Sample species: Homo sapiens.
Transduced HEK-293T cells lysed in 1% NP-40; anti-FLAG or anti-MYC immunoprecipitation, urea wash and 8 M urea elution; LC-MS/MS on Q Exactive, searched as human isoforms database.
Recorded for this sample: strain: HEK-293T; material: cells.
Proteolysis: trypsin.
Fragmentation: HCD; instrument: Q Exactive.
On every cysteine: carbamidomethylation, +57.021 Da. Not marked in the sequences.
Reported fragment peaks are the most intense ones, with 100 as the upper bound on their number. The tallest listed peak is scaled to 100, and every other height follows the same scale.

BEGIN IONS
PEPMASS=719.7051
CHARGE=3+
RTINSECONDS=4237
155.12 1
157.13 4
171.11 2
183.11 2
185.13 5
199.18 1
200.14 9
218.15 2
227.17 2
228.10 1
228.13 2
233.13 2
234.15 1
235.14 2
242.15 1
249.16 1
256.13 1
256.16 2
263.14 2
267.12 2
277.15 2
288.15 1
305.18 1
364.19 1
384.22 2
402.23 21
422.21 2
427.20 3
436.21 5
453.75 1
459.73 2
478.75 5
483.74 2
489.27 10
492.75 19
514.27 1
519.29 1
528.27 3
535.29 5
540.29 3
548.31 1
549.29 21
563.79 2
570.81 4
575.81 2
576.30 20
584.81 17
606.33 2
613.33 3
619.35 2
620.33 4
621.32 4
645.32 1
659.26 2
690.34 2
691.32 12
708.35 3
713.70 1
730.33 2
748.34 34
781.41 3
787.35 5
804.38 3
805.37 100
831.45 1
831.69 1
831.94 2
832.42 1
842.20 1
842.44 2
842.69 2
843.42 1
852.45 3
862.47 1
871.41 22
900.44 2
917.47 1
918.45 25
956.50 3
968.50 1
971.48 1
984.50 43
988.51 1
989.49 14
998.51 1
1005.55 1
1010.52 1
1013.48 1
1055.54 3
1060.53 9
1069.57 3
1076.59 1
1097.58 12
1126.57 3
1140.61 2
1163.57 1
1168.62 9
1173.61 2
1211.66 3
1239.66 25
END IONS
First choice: MRYVASYLLAALGGN(deam)SSPSAK
Probability correct: 99%
PTMs: deamidation on N15
Chemical formula: C95H153N25O30S
Explained intensity: 85%
Cleavages seen: 16 of 20
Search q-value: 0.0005
Order not shown by the fragments: M1-R2, Y3-A5, A20-K21
Annotated peaks: 218.15 y2; 305.18 y3; 402.23 y4; 489.27 y5; 576.30 y6; 691.32 y7; 748.34 y8; 805.37 y9; 918.45 y10; 459.73 y10^2; 989.49 y11; 1060.53 y12; 1173.61 y13; 288.15 b2; 621.32 b5; 708.35 b6; 871.41 b7; 436.21 b7^2; 984.50 b8; 492.75 b8^2; 1097.58 b9; 549.29 b9^2; 1168.62 b10; 584.81 b10^2; 1239.66 b11; 620.33 b11^2; 200.14 y2-H2O; 384.22 y4-H2O; 730.33 y8-H2O; 787.35 y9-H2O; 900.44 y10-H2O; 971.48 y11-H2O; 690.34 b6-H2O; 427.20 b7-H2O^2; 483.74 b8-H2O^2; 540.29 b9-H2O^2; 575.81 b10-H2O^2; 843.42 a7; 956.50 a8; 1211.66 a11; 713.70 p-H2O^3; 157.13 internal LA-CO; 171.11 internal VA; 185.13 internal LA; 199.18 internal LL-CO; 227.17 internal LL; 228.13 internal LGG; 235.14 internal YV-CO; 242.15 internal ALG; 249.16 internal YL-CO; 256.13 internal PSA; 256.16 internal LAA; 263.14 internal YV; 277.15 internal YL; 364.19 internal SYL